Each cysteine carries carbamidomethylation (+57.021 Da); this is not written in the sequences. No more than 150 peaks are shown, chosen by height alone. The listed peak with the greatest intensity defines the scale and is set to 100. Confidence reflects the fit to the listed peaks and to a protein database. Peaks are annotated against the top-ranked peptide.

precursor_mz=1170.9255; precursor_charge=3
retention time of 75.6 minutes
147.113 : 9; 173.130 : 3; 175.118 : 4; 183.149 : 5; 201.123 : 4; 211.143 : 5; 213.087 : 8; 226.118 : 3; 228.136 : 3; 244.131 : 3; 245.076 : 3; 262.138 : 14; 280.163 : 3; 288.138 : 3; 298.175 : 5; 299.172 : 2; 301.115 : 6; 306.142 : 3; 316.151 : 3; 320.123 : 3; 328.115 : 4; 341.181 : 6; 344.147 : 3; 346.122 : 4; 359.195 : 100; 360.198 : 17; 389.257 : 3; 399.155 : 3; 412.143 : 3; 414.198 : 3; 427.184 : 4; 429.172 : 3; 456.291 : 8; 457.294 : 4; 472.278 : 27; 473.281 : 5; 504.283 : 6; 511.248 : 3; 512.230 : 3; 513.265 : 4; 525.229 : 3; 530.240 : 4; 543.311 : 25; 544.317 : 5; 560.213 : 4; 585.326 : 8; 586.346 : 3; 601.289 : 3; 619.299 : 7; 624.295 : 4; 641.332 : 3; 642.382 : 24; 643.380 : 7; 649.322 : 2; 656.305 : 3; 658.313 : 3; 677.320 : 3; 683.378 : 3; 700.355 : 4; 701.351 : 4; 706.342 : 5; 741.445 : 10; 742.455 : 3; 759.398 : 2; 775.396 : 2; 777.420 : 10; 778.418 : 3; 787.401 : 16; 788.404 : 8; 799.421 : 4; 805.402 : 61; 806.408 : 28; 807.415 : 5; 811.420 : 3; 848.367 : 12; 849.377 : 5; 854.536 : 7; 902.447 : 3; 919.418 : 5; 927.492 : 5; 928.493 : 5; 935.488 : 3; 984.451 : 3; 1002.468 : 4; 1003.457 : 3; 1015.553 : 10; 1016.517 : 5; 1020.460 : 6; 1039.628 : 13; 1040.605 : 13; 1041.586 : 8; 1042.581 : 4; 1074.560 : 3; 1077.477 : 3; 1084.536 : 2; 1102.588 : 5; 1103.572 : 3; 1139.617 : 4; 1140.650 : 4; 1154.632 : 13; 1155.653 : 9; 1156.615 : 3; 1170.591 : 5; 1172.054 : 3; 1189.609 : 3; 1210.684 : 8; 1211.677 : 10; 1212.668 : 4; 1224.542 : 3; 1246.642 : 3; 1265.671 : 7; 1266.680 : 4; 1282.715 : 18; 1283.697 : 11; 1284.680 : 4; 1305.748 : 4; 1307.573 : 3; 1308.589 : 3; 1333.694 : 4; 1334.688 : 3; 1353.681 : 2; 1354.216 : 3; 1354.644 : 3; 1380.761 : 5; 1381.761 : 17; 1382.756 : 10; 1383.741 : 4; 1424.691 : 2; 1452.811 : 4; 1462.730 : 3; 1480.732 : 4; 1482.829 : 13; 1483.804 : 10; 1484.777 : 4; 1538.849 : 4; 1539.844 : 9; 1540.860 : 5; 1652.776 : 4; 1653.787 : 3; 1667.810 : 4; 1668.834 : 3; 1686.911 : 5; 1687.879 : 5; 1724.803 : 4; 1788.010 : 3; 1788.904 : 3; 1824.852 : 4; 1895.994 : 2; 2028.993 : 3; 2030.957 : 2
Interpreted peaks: y1 +K (147.113), y2 +D (262.138), y3 +P (359.195), y4 +L (472.278), y5 +A (543.311), y6 +V (642.382), y7 +V (741.445), y8 +L (854.536), y10 +GQ (1039.628), y11 +D (1154.632), y12 +Q (1282.715), y13 +V (1381.761), y14 +T (1482.829), y16 +GF (1686.911), y27++ (1353.681), b3 +KFL (389.257), b4 +D (504.283), b5 +D (619.299), b6 +S (706.342), b7 +V (805.402), b8 +P (902.447), b9 +L (1015.553), b10 +S (1102.588), b11 +S (1189.609), b12 +G (1246.642), b14 +SF (1480.732), b16 +GD (1652.776), b18 +AT (1824.852), b20 +GF (2028.993), y2-H2O (244.131), y3-H2O (341.181), y12-NH3 (1265.671), b5-H2O (601.289), b7-H2O (787.401), b14-H2O (1462.730), a7 (777.420), internal-LS-CO (173.130), internal-PL-CO (183.149), internal-LS (201.123), internal-PL (211.143), internal-PD (213.087), internal-VQ (228.136), internal-PLS (298.175), internal-GQL (299.172), internal-QDG (301.115), internal-FGD (320.123), internal-LDD (344.147), internal-DGQL (414.198), internal-QDGQ (429.172), y3 13C (360.198), y4 13C (473.281), y5 13C (544.317), y6 13C (643.380), a7 13C (778.418), b7-H2O 13C (788.404), b7 13C (806.408), b7 13C2 (807.415), y12-NH3 13C (1266.680), y13 13C (1382.756), b16 13C (1653.787)
Best hit: KFLDDSVPLSSGSFGDATGFTVQDGQLVVALPDK
Match probability: 99%
Other possibilities: none in contention
Mass error: -0.5 ppm; Bonds covered: 26 of 33; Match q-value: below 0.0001

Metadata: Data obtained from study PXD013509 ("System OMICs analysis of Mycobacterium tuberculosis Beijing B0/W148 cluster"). The sample was prepared from Mycobacterium tuberculosis. Cells grown statically in Middlebrook 7H9 with OADC, bead-beating lysis, SDS/DTT, 1D SDS-PAGE, in-gel trypsin digestion (fractionated or total load), C18 cleanup; nano-LC C18 with Q Exactive HF, data-dependent top-25 HCD. The protease used was trypsin.